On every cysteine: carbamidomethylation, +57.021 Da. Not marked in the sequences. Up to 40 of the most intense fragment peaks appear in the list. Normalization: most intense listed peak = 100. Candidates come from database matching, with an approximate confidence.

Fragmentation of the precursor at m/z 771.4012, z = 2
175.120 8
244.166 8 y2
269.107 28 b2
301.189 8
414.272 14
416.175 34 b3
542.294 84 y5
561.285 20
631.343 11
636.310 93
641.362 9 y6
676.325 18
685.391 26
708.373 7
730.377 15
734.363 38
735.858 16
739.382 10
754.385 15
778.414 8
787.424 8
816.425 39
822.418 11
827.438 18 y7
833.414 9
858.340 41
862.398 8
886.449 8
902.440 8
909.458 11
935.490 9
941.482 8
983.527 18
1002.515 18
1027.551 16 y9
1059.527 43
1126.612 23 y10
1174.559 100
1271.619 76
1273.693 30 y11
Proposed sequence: MHFVSLWVPNSPK
Assignment confidence: 0.99
PTMs: none
Formula: C73H108N18O17S
Theoretical neutral mass: 1540.7861 Da
Explained intensity: 26%
Organism: Toxoplasma gondii

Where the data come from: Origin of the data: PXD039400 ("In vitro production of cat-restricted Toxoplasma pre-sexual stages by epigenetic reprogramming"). Species in the dataset: Homo sapiens and Toxoplasma gondii RH. Recorded for this sample: strain: RH AP2XII-1 mAID / AP2XI-2 mAID; material: infected human foreskin fibroblast cells; genotype: AP2XII-1 and AP2XI-2 conditional double knockdown (auxin-inducible degron); treatment: indole-3-acetic acid (AP2 depletion); time: 48 h; medium: DMEM with 10% fetal bovine serum. The proteins were cleaved with trypsin. The mass spectrometer used for acquisition was Q Exactive HF.